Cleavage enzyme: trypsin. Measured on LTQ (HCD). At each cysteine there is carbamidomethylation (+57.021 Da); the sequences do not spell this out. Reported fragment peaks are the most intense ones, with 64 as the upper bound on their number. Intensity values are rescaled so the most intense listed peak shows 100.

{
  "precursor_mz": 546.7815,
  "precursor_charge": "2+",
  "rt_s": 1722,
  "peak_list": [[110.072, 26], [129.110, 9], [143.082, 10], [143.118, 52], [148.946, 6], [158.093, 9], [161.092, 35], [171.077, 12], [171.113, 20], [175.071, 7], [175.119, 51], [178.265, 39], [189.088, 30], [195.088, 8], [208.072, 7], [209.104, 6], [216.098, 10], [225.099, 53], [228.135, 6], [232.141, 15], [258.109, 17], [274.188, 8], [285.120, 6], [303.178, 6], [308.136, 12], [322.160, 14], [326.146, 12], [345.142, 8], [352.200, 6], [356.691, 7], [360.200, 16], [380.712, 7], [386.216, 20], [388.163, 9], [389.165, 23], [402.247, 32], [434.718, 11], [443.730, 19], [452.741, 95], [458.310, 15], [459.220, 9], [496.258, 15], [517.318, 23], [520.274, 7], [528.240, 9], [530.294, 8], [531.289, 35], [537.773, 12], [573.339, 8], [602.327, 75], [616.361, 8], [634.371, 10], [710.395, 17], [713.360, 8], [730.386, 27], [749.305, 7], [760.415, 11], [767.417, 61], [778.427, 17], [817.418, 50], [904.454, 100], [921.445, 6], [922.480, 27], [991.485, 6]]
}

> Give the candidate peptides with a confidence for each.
{"TSHGHDGILR": 0.99}

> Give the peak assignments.
immonium H = 110.072, y1-NH3 = 158.093, a2 = 161.092, b2-H2O = 171.077, y1 = 175.119, b2 = 189.088, b3-H2O = 308.136, b3 = 326.146, y8^2 = 452.741, y4 = 458.310, y9^2 = 496.258, prec-H2O^2 = 537.773, y5 = 573.339, y6 = 710.395, y7 = 767.417

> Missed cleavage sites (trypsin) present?
No missed sites.

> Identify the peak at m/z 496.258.
m/z 496.258 represents y9^2, namely the last 9 residues (SHGHDGILR), charge 2+.